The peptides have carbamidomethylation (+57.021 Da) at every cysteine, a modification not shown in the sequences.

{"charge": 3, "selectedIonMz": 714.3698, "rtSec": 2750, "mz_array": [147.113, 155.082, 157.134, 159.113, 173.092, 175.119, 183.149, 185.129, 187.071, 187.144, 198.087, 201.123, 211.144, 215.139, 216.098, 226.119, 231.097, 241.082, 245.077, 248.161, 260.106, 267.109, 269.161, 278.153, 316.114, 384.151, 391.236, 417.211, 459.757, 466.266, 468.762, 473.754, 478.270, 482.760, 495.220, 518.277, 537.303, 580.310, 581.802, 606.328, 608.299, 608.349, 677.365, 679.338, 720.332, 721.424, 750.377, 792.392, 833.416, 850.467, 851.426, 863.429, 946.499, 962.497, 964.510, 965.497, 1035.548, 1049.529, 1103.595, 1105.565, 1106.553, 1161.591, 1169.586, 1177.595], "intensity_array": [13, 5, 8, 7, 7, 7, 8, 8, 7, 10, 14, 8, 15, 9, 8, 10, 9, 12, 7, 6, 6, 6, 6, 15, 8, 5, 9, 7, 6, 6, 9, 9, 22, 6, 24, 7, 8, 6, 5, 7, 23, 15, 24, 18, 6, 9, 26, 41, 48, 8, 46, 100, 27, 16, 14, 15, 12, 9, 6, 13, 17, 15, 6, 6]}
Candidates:
* IDEHIAATIAGSVADAQSLMK, very high, 99%
Modified residues: none | Elemental formula: C91H153N25O32S | Monoisotopic mass: 2140.0834 Da | Precursor mass error: +1.9 ppm | Intensity explained: 76% | Protein match: Proteasome subunit beta (psmB, O27270) | Protein positions: 46-66 | Organism: Methanothermobacter thermautotrophicus
What each peak is: [(147.113, "y1"), (155.082, "AT-H2O internal"), (157.134, "IA-CO internal"), (173.092, "AT internal"), (185.129, "IA internal"), (187.071, "AD internal"), (187.144, "TI-CO internal"), (198.087, "QS-H2O internal"), (201.123, "a2"), (215.139, "TI internal"), (216.098, "QS internal"), (245.077, "DE internal"), (267.109, "EH internal"), (278.153, "y2"), (391.236, "y3"), (417.211, "b8-H2O^2"), (473.754, "b9-H2O^2"), (478.270, "y4"), (482.760, "b9^2"), (495.220, "b4"), (518.277, "b10^2"), (580.310, "a5"), (606.328, "y5"), (608.299, "b5"), (677.365, "y6"), (679.338, "b6"), (750.377, "b7"), (792.392, "y7"), (833.416, "b8-H2O"), (851.426, "b8"), (863.429, "y8"), (946.499, "b9-H2O"), (962.497, "y9"), (964.510, "b9"), (1035.548, "b10"), (1049.529, "y10"), (1106.553, "y11"), (1161.591, "b12-H2O"), (1177.595, "y12")]

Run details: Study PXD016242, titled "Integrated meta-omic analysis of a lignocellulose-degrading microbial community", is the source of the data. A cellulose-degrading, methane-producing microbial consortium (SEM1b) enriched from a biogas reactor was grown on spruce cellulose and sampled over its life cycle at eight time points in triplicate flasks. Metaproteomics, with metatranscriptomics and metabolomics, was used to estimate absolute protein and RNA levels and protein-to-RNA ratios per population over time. Conditions of this sample: organism: SEM1b microbial consortium (Ruminiclostridium thermocellum, Coprothermobacter proteolyticus, Methanothermobacter thermautotrophicus and others); material: cells from culture; medium: spruce cellulose medium; time: 13 h. enzyme=trypsin. Instrument and fragmentation method: Q Exactive, HCD.